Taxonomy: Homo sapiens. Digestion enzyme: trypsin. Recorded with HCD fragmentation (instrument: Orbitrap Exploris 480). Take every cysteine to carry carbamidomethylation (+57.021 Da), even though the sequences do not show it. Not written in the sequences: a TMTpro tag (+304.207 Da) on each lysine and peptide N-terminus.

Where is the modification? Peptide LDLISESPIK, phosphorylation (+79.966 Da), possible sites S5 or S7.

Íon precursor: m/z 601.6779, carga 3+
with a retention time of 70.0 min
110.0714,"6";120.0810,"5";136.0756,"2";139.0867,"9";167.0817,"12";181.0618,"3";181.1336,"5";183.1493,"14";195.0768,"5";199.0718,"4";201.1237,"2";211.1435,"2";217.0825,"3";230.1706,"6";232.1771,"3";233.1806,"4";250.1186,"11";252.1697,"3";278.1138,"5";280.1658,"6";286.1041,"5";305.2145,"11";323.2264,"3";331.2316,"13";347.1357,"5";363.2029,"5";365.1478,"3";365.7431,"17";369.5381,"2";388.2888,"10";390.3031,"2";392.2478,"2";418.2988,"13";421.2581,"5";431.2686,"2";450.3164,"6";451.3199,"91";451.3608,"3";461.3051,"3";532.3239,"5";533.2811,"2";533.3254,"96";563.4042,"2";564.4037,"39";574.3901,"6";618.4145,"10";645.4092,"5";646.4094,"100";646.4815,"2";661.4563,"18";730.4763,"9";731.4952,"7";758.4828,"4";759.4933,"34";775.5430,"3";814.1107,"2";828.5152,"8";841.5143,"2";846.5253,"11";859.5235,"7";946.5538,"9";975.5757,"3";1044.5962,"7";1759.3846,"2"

Modification site S7, peptide LDLISES(+79.97)PIK. The observation of b5 at 846.5253 and b6 at 975.5757 is consistent with S7 and inconsistent with S5.

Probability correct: 99%
Assigned peaks:
183.15: int. PI-CO
199.07: int. SE-H2O
201.12: int. IS
211.14: int. PI
217.08: int. SE
305.21: cleaved tag
331.23: y3^2
365.74: y4-H3PO4^2
390.30: a1
418.30: b1
451.32: y1
533.33: b2
564.40: y2
618.41: a3
646.41: b3
661.46: y3
730.48: y4-H3PO4
731.50: a4
759.49: b4
828.52: b5-H2O
846.53: b5
859.52: y5-H3PO4
946.55: y6-H3PO4
975.58: b6
1044.60: b7-H3PO4